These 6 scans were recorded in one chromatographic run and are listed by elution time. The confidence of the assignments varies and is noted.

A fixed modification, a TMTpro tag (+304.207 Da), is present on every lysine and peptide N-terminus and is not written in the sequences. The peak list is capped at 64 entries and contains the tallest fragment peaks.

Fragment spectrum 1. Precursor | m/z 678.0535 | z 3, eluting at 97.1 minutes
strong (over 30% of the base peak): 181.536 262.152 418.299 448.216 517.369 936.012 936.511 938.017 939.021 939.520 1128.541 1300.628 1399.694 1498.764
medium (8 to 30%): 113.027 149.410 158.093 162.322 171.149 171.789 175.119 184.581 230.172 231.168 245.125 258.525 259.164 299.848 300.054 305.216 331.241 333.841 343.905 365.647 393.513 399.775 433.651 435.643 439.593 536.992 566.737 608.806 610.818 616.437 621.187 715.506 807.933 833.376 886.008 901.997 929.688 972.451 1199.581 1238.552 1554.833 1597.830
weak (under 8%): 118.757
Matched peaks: 175.119 -> y1 +R, 262.152 -> y2 +S, 448.216 -> y4 +GE, 833.376 -> y7 +QQE, 608.806 -> y11^2, 807.933 -> y15^2, 418.299 -> b1 +I, 517.369 -> b2 +V, 616.437 -> b3 +V, 715.506 -> b4 +V, 886.008 -> b14^2, 158.093 -> y1-17, 245.125 -> y2-17, 972.451 -> y8-17, 1128.541 -> y10-17, 1199.581 -> y11-17, 1300.628 -> y12-17, 1399.694 -> y13-17, 1498.764 -> y14-17, 1597.830 -> y15-17, 305.216 -> whole tag
Proposed peptides: {"IVVVTAGVRQQEGESR": "98%"}
Modifications: only the fixed ones; Chemical formula: C80[13C]7H151N25[15N]2O28; Source protein: L-lactate dehydrogenase B chain (Ldhb, P16125); Stretches of unproven order: A6-R9, Q10-E12, G13-E14

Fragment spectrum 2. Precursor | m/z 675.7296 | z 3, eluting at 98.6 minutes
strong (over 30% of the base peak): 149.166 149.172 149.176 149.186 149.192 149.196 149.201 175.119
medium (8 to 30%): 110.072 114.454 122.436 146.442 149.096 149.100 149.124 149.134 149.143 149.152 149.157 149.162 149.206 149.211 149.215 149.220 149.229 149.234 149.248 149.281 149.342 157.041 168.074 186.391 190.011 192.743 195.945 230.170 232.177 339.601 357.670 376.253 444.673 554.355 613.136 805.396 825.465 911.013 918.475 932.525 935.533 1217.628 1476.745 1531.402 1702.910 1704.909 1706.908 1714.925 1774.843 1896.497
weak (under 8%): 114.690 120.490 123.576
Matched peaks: 175.119 -> y1 +R, 805.396 -> y7, 918.475 -> y8 +I, 1217.628 -> y11 +GLE, 825.465 -> y12^2 +K, 376.253 -> b1 +A, 554.355 -> b5^2, 110.072 -> H immonium
Proposed peptides: {"AKGLEISGTFTHR": "90%"}
Modifications: only the fixed ones; Chemical formula: C78[13C]14H151N21[15N]4O25; Source protein: AP-2 complex subunit beta (Ap2b1, Q9DBG3); Stretches of unproven order: G3-E5, S7-H12

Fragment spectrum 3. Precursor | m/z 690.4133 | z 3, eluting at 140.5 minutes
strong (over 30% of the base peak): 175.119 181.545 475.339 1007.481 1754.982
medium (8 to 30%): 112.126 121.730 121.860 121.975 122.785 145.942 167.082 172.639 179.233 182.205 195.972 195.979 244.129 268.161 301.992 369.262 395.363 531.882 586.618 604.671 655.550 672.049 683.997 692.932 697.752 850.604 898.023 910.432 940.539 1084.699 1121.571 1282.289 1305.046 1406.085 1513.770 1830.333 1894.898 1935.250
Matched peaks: 175.119 -> y1 +R, 910.432 -> y8, 1007.481 -> y9 +P, 369.262 -> b1^2 +K, 850.604 -> b2 +L, 475.339 -> b3^2 +V, 531.882 -> b4^2 +I
Proposed peptides: {"KLVIPSELGYGER": "85%"}
Modifications: only the fixed ones; Chemical formula: C82[13C]14H159N19[15N]4O26; Source protein: Peptidyl-prolyl cis-trans isomerase FKBP2 (Fkbp2, P45878); Stretches of unproven order: S6-E12

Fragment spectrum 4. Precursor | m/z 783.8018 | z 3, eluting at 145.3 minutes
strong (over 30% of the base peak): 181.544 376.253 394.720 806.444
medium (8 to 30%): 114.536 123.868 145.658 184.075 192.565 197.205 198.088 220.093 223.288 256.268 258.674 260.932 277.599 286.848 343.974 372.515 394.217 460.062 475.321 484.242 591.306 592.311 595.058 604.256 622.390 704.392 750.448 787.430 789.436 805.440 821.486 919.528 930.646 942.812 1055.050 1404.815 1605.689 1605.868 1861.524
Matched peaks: 930.646 -> y5, 376.253 -> b1 +A, 475.321 -> b2 +V, 622.390 -> b3 +F, 750.448 -> b4 +Q, 821.486 -> b5 +A
Proposed peptides: {"AVFQANQENLPILKR": "90%"}
Modifications: only the fixed ones; Chemical formula: C94[13C]14H179N25[15N]4O28; Source protein: Sodium/potassium-transporting ATPase subunit alpha-1 (Atp1a1, Q8VDN2); Stretches of unproven order: N6-L10, P11-R15

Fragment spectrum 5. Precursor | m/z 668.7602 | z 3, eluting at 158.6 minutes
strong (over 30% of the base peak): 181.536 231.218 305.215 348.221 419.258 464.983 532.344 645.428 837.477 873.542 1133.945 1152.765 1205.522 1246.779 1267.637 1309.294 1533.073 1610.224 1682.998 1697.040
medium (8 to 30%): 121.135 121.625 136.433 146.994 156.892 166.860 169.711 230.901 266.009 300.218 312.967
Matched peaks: 1246.779 -> y5, 419.258 -> b1 +N, 532.344 -> b2 +I, 645.428 -> b3 +L, 873.542 -> b5 +ID, 305.215 -> whole tag
Proposed peptides: {"NILIDFTKK": "85%"}
Modifications: only the fixed ones; Chemical formula: C75[13C]21H161N15[15N]6O23; Source protein: Hexokinase-1 (Hk1, P17710); Stretches of unproven order: F6-K9

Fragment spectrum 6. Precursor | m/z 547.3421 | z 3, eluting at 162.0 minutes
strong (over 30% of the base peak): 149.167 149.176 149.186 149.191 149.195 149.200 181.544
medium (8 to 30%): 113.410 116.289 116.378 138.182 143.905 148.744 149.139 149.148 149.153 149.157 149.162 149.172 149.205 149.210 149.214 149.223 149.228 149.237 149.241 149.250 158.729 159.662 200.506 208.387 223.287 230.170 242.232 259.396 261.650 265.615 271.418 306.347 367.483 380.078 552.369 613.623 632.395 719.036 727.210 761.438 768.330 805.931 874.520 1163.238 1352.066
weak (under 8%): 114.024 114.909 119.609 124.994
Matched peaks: 552.369 -> y2 +TK, 632.395 -> b3 +VLD, 761.438 -> b4 +E, 874.520 -> b5 +L
Proposed peptides: {"VLDELTLTK": "60%"}

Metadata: Origin (species): Mus musculus. Proteins were subjected to digestion with trypsin. For these measurements the instrument was Orbitrap Fusion.